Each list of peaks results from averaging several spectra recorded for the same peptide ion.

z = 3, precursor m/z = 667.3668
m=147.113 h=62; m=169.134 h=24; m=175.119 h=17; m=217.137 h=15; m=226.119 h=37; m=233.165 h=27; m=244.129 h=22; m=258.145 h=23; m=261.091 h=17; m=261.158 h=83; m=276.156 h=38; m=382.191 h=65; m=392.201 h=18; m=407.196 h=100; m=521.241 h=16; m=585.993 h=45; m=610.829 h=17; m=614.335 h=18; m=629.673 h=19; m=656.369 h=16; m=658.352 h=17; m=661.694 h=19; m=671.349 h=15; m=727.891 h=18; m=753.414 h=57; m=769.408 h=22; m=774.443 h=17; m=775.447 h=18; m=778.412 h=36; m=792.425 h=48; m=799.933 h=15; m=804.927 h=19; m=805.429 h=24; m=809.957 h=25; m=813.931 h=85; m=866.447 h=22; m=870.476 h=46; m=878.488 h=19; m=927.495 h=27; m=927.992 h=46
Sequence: LMHIH(cam)ENRPGVLTALNK (0.90); else LMHIHE(cam)NRPGVLTALNK (0.05)
Too few site-determining ions to place the modification firmly.
Chemical formula: C87H146N28O24S | Protein match: D-3-phosphoglycerate dehydrogenase (serA, P0A9T0) | Protein's organism: Escherichia coli
What each peak is for the leading candidate:
| m/z | ion |
|---|---|
| 147.113 | y1 |
| 217.137 | a2 |
| 244.129 | y2-NH3 |
| 261.158 | y2 |
| 382.191 | b3 |
| 585.993 | y15^3 |
| 629.673 | y16^3 |
| 656.369 | y12^2 |
| 661.694 | precursor-NH3^3 |
| 671.349 | b11^2 |
| 727.891 | b12^2 |
| 753.414 | y13^2 |
| 769.408 | b13-H2O^2 |
| 778.412 | b13^2 |
| 804.927 | b14-H2O^2 |
| 805.429 | b14-H2O^2 13C |
| 809.957 | y14^2 |
| 813.931 | b14^2 |
| 870.476 | b15^2 |
| 878.488 | y15^2 |
| 927.495 | b16^2 |
| 927.992 | b16^2 13C |

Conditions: Source species: Escherichia coli. Fragmentation was done with HCD.